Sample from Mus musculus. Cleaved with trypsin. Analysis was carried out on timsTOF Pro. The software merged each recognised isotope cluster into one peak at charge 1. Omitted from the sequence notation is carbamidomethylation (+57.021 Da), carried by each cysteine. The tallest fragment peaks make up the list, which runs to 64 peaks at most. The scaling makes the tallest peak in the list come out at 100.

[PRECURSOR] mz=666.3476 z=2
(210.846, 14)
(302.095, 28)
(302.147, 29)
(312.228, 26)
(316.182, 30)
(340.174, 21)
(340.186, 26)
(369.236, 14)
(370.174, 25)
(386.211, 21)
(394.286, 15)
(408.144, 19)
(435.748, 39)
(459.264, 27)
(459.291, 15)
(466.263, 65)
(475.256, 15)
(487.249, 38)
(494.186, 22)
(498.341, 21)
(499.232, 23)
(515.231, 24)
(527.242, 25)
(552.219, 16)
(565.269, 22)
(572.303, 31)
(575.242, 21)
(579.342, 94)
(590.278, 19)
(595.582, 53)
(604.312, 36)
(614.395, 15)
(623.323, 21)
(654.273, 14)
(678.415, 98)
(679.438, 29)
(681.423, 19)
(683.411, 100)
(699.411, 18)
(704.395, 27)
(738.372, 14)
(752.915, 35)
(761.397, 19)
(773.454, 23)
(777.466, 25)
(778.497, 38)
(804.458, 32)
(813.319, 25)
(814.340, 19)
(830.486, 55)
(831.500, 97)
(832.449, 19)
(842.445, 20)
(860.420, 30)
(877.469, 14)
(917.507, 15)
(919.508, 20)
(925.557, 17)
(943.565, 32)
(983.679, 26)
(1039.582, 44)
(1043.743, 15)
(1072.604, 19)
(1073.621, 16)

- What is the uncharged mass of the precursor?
  1330.681 Da, the result of (m/z minus 1.00728) times 2.

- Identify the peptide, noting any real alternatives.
  YEDFVVLFTAK (secure)

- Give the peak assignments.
  b3 = 408.144, y4 = 466.263, y5 = 579.342, b5 = 654.273, y6 = 678.415, y9 = 1039.582